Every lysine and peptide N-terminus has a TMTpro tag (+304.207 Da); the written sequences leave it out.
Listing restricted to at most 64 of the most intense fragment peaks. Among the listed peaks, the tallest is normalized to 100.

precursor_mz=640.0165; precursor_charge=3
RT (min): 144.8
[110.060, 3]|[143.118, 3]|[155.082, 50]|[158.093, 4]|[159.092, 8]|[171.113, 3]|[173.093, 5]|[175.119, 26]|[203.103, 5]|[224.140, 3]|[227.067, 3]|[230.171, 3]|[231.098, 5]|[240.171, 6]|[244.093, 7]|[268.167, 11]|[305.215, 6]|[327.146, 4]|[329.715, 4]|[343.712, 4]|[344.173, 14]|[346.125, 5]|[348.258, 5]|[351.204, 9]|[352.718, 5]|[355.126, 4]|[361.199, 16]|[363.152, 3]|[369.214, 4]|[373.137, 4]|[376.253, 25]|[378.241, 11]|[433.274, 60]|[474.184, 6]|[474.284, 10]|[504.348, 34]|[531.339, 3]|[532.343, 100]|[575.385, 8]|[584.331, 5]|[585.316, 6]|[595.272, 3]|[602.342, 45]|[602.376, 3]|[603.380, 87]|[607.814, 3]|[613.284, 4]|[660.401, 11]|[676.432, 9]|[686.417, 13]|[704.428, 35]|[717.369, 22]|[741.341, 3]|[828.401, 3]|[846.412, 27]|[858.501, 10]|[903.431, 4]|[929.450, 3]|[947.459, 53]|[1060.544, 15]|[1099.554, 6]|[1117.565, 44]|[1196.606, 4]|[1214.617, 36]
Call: AGVATPGLTEDQLWR
Assignment confidence: 99%
Mods: only the fixed ones; Theoretical neutral mass: 1917.0281 Da; Precursor error: -0.2 ppm; Share of listed intensity explained: 91%; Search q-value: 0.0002; Source protein: Sideroflexin-3 (Sfxn3, Q91V61); Location: 55-69; Species: Mus musculus; Observed mass: 1917.028 Da; Stretches of unproven order: none
Fragment annotation:
[110.060, 3] n/a|[143.118, 3] VA-CO internal|[155.082, 50] PG internal|[158.093, 4] y1-NH3|[159.092, 8] imm(W)|[171.113, 3] VA internal|[173.093, 5] AT internal|[175.119, 26] y1|[203.103, 5] TE-CO internal|[224.140, 3] n/a|[227.067, 3] n/a|[230.171, 3] n/a|[231.098, 5] TE internal|[240.171, 6] n/a|[244.093, 7] DQ internal|[268.167, 11] PGL internal|[305.215, 6] tag ion|[327.146, 4] n/a|[329.715, 4] n/a|[343.712, 4] n/a|[344.173, 14] y2-NH3|[346.125, 5] TED internal|[348.258, 5] a1|[351.204, 9] n/a|[352.718, 5] n/a|[355.126, 4] EDQ-H2O internal|[361.199, 16] y2|[363.152, 3] n/a|[369.214, 4] VATP internal|[373.137, 4] EDQ internal|[376.253, 25] b1|[378.241, 11] n/a|[433.274, 60] b2|[474.184, 6] TEDQ internal|[474.284, 10] y3|[504.348, 34] a3|[531.339, 3] n/a|[532.343, 100] b3|[575.385, 8] a4|[584.331, 5] y4-H2O|[585.316, 6] y4-NH3|[595.272, 3] n/a|[602.342, 45] y4|[602.376, 3] n/a|[603.380, 87] b4|[607.814, 3] y10^2|[613.284, 4] PGLTED internal|[660.401, 11] n/a|[676.432, 9] a5|[686.417, 13] b5-H2O|[704.428, 35] b5|[717.369, 22] y5|[741.341, 3] n/a|[828.401, 3] y6-H2O|[846.412, 27] y6|[858.501, 10] b7|[903.431, 4] n/a|[929.450, 3] y7-H2O|[947.459, 53] y7|[1060.544, 15] y8|[1099.554, 6] y9-H2O|[1117.565, 44] y9|[1196.606, 4] y10-H2O|[1214.617, 36] y10

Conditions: The analysed material came from Mus musculus. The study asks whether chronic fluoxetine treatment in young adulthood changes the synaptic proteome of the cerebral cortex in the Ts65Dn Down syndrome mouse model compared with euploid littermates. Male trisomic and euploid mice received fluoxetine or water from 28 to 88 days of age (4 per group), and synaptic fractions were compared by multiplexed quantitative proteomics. Experimental condition: strain: Ts65Dn x B6C3F1 offspring; material: cerebral cortex synaptic fraction; extract: Triton-insoluble synaptic fraction. Peptides were generated by digestion with trypsin. MS/MS acquired on Orbitrap Fusion.